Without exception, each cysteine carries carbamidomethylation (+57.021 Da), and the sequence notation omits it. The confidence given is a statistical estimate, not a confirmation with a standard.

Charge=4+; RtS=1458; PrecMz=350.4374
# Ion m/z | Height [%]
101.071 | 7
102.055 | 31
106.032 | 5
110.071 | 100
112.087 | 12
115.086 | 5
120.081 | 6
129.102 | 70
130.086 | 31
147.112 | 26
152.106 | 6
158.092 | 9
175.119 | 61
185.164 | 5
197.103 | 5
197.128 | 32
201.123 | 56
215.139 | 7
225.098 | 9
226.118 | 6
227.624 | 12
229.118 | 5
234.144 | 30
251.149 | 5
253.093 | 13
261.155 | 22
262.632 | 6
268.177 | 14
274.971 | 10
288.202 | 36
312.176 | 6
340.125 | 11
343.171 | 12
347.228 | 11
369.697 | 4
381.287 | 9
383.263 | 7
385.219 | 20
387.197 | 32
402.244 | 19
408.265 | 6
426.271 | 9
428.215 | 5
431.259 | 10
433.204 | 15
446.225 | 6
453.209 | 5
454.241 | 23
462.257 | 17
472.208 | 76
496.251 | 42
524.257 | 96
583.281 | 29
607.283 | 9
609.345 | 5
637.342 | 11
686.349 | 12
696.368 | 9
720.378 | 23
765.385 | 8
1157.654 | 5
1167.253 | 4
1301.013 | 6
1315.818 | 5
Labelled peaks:
- 110.071: imm(H)
- 129.102: y1-H2O
- 130.086: y1-NH3
- 102.055: imm(E)
- 234.144: y2
- 583.281: b5-NH3
- 147.112: y1
- 454.241: b4-NH3
- 462.257: y4
- 268.177: b2-NH3
- 686.349: y6
- 343.171: int(RAD)
- 227.624: b4-NH3²⁺
- 112.087: imm(R-NH3)
- 340.125: int(SHD)
- 347.228: y3
- 696.368: b6-NH3
- 453.209: int(LSHD)
Peptide call: KRADELSHDLSK
Estimated probability: 0.90
Modifications: none
Monoisotopic mass: 1397.7263 Da
Precursor mass error: -4.1 ppm
Explained intensity: 38%
Cleavages seen: 5 of 11
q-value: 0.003
Taxon: Schistosoma mansoni
Precursor neutral mass: 1397.720 Da

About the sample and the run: Species of origin: Schistosoma mansoni. Conditions of this sample: material: esophageal fragment of adult worm; time: adult, 45 days after mouse infection. Digestion enzyme: trypsin. The mass spectrometer was Q Exactive HF.